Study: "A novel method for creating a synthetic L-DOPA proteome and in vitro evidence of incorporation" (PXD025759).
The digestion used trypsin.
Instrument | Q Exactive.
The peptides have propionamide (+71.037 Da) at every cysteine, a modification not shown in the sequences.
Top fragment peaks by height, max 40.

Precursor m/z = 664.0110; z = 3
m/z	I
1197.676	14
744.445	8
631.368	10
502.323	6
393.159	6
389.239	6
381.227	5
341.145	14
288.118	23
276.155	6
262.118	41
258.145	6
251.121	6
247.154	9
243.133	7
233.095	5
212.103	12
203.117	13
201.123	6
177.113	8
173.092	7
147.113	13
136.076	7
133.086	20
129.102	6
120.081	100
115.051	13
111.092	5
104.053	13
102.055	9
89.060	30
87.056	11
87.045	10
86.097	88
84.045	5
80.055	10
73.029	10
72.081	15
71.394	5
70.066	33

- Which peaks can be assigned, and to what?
  y1 +K at 147.113, y2 +E at 276.155, y3 +L at 389.239, y4 +L at 502.323, y5 +E at 631.368, y6 +I at 744.445, y10 at 1197.676, b1 +(+43.01)-A at 115.051, b2 +F at 262.118, b3 +M at 393.159, y1-H2O at 129.102, y2-H2O at 258.145, a1 at 87.056, int. TA at 173.092, int. PN at 212.103, int. MT at 233.095, int. EL at 243.133, int. TAD at 288.118, int. PNE at 341.145, immonium P at 70.066, immonium E-H2O at 84.045, immonium L/I at 86.097, immonium E at 102.055, immonium M at 104.053, immonium F at 120.081

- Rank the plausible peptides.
  1. (+43.01)-AFMTADLPNELIELLEK: 90%

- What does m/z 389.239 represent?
  That peak, m/z 389.239, is y3: the last 3 residues (LEK), charge 1+.